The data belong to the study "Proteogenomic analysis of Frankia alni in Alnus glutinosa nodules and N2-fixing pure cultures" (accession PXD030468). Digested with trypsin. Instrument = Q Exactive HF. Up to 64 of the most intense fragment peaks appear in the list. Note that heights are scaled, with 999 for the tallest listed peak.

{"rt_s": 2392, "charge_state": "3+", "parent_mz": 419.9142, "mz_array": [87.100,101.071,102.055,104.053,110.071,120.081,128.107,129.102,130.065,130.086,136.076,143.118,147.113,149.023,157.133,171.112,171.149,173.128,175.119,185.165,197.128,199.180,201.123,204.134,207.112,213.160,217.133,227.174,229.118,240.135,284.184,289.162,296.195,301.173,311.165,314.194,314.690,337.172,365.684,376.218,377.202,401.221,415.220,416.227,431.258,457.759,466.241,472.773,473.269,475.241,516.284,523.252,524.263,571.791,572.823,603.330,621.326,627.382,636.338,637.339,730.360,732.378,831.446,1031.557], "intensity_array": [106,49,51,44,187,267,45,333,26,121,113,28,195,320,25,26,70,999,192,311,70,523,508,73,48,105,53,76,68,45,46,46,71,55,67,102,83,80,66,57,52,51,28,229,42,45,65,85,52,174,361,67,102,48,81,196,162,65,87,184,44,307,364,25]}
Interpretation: IISLVEKWNR [tentative] / IISIVEKWNR [tentative]
Peak annotations (top candidate): imm E (102.055) | y(1) (175.119) | a(2) (199.180) | b(2) (227.174) | y(2) (289.162) | b(3)-18 (296.195) | y(6)(2+) (416.227) | y(7)(2+) (472.773) | y(3) (475.241) | y(8)(2+) (516.284) | y(9)(2+) (572.823) | y(4) (603.330) | y(5) (732.378) | y(6) (831.446) | y(8) (1031.557)